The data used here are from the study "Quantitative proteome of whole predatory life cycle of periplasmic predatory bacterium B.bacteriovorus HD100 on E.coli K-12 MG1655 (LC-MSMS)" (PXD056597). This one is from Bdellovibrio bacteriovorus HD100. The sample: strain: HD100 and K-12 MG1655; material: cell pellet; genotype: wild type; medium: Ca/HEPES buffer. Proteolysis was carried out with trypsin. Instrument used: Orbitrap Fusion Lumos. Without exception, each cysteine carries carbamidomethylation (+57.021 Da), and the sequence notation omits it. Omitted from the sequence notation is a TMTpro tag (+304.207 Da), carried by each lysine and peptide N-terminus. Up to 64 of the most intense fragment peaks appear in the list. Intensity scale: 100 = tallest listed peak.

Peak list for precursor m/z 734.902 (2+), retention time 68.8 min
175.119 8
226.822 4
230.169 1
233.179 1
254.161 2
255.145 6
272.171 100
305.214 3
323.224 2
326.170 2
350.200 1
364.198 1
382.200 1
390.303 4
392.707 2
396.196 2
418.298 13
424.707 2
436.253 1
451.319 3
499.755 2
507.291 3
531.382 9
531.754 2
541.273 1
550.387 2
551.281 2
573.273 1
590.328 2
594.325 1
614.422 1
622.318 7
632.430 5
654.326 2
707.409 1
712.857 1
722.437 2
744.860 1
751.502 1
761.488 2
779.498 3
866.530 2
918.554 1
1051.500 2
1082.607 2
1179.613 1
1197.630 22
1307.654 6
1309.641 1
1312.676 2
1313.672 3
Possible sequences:
#1 ILTFSSEDPR, probability 75%
#2 LLTFSSEDPR, probability 20%
Observed mass: 1467.789 Da
Peaks accounted for (best match):
mz,ion
175.12,y1
272.17,y2
1051.50,y9
418.30,b1
531.38,b2
632.43,b3
779.50,b4
866.53,b5
1082.61,b7
1197.63,b8
254.16,y2-H2O
255.15,y2-NH3
614.42,b3-H2O
761.49,b4-H2O
1179.61,b8-H2O
390.30,a1
751.50,a4
305.21,cleaved tag